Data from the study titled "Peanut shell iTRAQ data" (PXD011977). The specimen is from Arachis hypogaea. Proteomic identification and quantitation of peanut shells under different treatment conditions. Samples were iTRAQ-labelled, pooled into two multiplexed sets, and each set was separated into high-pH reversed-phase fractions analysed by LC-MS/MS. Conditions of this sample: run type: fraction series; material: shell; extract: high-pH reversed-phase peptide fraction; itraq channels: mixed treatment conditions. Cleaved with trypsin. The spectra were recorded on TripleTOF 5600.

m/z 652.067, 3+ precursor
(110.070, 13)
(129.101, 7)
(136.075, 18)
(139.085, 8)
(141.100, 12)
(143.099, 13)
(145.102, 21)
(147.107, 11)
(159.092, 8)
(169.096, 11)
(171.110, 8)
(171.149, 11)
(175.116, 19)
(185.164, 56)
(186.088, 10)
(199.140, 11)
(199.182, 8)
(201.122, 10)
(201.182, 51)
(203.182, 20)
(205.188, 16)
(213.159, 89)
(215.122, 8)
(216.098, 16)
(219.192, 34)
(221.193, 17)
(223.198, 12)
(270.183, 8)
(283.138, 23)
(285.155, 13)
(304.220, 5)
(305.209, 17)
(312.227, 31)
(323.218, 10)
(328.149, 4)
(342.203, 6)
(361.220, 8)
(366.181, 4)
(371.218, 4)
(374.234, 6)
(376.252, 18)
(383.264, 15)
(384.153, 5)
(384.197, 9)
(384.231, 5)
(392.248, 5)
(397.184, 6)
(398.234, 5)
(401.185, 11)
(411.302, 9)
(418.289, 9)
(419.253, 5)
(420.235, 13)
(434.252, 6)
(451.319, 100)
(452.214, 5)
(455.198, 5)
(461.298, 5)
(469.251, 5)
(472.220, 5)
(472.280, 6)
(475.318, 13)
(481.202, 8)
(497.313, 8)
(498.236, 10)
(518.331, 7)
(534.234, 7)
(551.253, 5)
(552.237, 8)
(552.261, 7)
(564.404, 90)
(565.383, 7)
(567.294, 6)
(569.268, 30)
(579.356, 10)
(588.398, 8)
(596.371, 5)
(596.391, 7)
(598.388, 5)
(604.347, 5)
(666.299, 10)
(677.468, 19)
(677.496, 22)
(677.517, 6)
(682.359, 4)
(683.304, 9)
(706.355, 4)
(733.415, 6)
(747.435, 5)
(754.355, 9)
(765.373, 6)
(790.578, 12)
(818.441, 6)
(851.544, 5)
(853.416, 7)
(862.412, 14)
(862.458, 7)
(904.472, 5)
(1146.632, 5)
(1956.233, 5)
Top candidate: VLVVANPANTNALILK[iTRAQ8plex]
ID confidence: secure, 99%
Modified residues: an iTRAQ 8-plex tag on K16
Share of listed intensity explained: 38%
Cleavages seen: 8 of 15
Residues the ladder does not order: V1-L2, A5-N6, P7-A12
Peaks accounted for: 451.319 = y_1, 564.404 = y_2, 213.159 = b_2, 185.164 = a_2, 312.227 = b_3, 569.268 = PANTNA internal, 677.496 = y_3, 383.264 = LVVA internal, 285.155 = VAN internal, 790.578 = y_4, 579.356 = b_6-NH3, 411.302 = b_4, 270.183 = VVA internal, 397.184 = NPAN internal, 1146.632 = b_12-H2O, 596.371 = b_6, 747.435 = b_8-NH3